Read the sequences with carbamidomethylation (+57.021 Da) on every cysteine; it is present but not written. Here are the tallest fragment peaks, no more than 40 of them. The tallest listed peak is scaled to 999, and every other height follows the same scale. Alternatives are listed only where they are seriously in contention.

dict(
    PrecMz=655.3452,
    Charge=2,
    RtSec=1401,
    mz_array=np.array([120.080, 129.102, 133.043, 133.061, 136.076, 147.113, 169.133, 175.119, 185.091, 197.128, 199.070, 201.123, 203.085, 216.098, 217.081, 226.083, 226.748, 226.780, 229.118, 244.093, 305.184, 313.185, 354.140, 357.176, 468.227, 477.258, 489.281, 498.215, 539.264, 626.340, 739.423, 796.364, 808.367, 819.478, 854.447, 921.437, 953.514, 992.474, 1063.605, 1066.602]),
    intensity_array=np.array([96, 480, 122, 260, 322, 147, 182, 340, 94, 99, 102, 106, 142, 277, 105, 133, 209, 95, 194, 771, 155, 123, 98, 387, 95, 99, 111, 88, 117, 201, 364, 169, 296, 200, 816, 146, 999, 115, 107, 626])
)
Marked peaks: {"y1": 175.119, "internal-SL": 201.123, "a2": 216.098, "b2-H2O": 226.083, "internal-DL": 229.118, "b2": 244.093, "b3": 357.176, "b8++": 468.227, "y8++": 477.258, "y4": 489.281, "y5": 626.340, "y6": 739.423, "y7": 854.447, "y8": 953.514, "y9": 1066.602}
Ranking:
- NEIVDLHNSLR (prob. 99%)
PTMs: none
Elemental formula: C55H92N18O19
Precursor mass error: -2.1 ppm
Bond coverage: 8 of 10
Peptide ends: one end was not made by the enzyme

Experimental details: Sample details: material: venom (pooled per species); extract: in-solution tryptic digest (FASP); setting: wild-caught, Amazon rainforest. The peptides result from digestion with trypsin. Instrument | Orbitrap Exploris 480.